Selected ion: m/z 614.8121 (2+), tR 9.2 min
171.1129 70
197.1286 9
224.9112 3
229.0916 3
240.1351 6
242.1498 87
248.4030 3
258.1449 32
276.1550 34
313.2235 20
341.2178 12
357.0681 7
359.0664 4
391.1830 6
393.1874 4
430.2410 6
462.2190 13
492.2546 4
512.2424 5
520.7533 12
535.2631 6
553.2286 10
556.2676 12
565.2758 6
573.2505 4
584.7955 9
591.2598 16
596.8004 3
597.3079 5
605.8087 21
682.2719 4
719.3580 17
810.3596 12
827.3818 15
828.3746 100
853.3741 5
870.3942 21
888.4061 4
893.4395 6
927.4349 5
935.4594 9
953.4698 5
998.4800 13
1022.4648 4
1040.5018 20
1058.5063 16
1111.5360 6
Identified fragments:
m/z 276.1550: y2 +EK
m/z 391.1830: y3 +D
m/z 462.2190: y4 +A
m/z 591.2598: y5 +E
m/z 719.3580: y6 +K
m/z 1058.5063: y9 +SVH(+15.99)
m/z 565.2758: y10^2+ +A
m/z 171.1129: b2 +VA
m/z 258.1449: b3 +S
m/z 953.4698: b9
m/z 573.2505: y5-H2O
m/z 1040.5018: y9-H2O
m/z 520.7533: y9-H2O^2+
m/z 1111.5360: y10-H2O
m/z 556.2676: y10-H2O^2+
m/z 240.1351: b3-H2O
m/z 492.2546: b5-H2O
m/z 935.4594: b9-H2O
m/z 605.8087: precursor-H2O^2+
Best hit: VASVH(+15.99)KEADEK, 70%

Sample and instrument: The biological source of the sample is Nicotiana benthamiana. The sample: material: leaf; treatment: biotin labelling; extract: streptavidin enrichment of biotinylated proteins. Protein digestion was performed with trypsin. For these measurements the instrument was Q Exactive and fragmentation was done by HCD.